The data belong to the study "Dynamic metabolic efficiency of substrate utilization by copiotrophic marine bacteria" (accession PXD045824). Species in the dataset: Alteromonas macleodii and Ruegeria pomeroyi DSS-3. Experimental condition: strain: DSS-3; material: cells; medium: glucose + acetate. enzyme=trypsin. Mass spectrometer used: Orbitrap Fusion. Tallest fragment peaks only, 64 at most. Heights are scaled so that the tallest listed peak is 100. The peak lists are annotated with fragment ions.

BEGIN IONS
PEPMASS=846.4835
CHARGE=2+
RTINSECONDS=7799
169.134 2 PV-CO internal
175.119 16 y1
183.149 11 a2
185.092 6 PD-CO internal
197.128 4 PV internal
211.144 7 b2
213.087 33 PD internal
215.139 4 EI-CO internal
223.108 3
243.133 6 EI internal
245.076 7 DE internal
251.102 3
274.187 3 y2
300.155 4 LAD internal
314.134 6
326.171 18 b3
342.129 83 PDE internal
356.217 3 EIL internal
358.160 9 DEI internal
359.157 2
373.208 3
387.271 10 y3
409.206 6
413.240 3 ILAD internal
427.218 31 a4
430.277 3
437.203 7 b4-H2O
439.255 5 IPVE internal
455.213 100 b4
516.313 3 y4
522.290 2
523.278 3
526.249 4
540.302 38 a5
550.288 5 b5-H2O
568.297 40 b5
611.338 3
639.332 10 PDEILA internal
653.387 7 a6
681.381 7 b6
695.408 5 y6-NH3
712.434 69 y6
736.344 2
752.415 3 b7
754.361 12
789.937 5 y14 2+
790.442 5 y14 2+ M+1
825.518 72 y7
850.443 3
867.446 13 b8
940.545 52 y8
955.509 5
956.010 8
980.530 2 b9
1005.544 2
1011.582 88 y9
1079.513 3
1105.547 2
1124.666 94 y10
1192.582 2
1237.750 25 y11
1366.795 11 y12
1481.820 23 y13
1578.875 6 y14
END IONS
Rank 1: IPDEILADIPVELVR
Confidence in the match: 99%
Not ruled out: n/a
Modifications: none; Chemical formula: C77H130N18O24; Theoretical neutral mass: 1690.9505 Da; Matched intensity: 92%; Source protein: Lipoprotein (SPO0504, Q5LW39); Residues: 96-110